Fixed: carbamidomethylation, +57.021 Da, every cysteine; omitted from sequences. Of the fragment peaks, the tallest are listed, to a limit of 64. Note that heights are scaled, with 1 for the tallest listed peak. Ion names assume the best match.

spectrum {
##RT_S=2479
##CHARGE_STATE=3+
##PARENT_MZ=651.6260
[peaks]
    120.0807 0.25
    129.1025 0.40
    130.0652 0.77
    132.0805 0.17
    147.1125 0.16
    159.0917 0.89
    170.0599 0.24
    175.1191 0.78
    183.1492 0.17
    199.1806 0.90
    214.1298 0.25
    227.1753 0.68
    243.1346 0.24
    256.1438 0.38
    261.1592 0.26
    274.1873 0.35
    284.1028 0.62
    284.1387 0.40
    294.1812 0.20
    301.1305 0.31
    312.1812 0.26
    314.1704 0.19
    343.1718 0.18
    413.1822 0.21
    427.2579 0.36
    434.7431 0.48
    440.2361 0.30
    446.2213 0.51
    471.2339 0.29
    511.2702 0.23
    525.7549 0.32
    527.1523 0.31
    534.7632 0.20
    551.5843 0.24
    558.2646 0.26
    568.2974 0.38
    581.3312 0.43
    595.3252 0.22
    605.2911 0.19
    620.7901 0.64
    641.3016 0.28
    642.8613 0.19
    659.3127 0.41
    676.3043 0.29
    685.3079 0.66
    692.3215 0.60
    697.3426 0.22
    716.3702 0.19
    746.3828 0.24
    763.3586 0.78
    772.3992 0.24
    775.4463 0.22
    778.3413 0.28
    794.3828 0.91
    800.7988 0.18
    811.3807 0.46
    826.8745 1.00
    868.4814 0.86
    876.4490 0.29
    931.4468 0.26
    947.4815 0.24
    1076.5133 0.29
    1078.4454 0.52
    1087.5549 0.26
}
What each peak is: 159.0917 (W immonium); 175.1191 (y1); 284.1028 (b2-NH3); 301.1305 (b2); 312.1812 (y2); 413.1822 (internal-PWE); 440.2361 (y3); 525.7549 (y8-H2O(2+)); 534.7632 (y8(2+)); 551.5843 (y13(3+)); 568.2974 (y4); 620.7901 (y10(2+)); 676.3043 (y11-H2O(2+)); 685.3079 (y11(2+)); 697.3426 (y5); 778.3413 (y12(2+)); 811.3807 (y6); 826.8745 (y13(2+))
Top hit: WNPWEGDEKNEQQHR (confident, 99%)
Modified residues: none | Chemical formula: C84H117N27O28 | Mass error: +0.0 ppm | Share of listed intensity explained: 33% | Protein: Ribitol-5-phosphate xylosyltransferase 1 (RXYLT1, Q9Y2B1) | Observed mass: 1951.856 Da | Order taken from the database: W1-N2, G6-D7, E8-K9

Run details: Source species: Homo sapiens. The peptide ions were fragmented by HCD.